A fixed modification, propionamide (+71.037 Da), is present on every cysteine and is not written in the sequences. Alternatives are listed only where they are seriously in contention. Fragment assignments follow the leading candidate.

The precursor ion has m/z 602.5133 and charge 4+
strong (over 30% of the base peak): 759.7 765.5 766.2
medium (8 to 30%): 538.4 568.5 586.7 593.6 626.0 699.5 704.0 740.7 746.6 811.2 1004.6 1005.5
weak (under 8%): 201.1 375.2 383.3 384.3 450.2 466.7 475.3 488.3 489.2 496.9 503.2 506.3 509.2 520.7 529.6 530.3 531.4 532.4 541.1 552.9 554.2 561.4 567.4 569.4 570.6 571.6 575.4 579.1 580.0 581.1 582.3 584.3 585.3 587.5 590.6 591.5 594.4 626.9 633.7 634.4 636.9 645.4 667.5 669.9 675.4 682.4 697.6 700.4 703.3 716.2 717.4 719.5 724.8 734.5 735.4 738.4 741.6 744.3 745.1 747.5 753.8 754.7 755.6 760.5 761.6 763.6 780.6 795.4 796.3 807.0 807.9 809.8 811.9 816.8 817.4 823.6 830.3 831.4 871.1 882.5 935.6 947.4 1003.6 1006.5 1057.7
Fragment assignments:
538.4	b5 or y12^3
561.4	y4
568.5	y8^2
626.0	y9^2
699.5	y10^2
740.7	y18-H2O^3 or y18-NH3^3
746.6	y18^3
759.7	y19-H2O^3 or y19-NH3^3
763.6	y11^2
765.5	y19^3
807.0	y12^2
871.1	y14^2
Possible sequences:
1) IGETHEGASQM(ox)DWMEQEKER, 95%
Formula: C98H151N29O38S2
Theoretical neutral mass: 2406.0216 Da
Precursor mass error: +1.0 ppm
Matched intensity: 41%
Backbone bonds with an ion: 9 of 19
Source protein: Elongation factor G (fusA, Q18CF4)
Position in protein: 40-59
Protein's organism: Clostridioides difficile
Stretches of unproven order: E3-E6, G7-A8, W13-Q16, E17-R20

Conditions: The specimen is from Clostridioides difficile 630. Cytosolic protein from sonicated cells, 14N sample mixed 1:1 with 15N heavy standard, SDS-PAGE with 10 gel slices, in-gel trypsin digestion, iRT peptides; nanoLC C18 80 min gradient, LTQ Orbitrap Velos Pro, top-20 DDA. Conditions of this sample: strain: 630Δerm; material: cells; extract: cytosolic protein fraction; medium: brain heart infusion (BHI) complex medium; time: late exponential phase; internal standard: 15N-labelled cells grown on 15N-CDCM. Digestion was done with trypsin. These are CID spectra acquired on LTQ Orbitrap Velos. Low-resolution MS/MS; allow 0.5 m/z on fragment masses.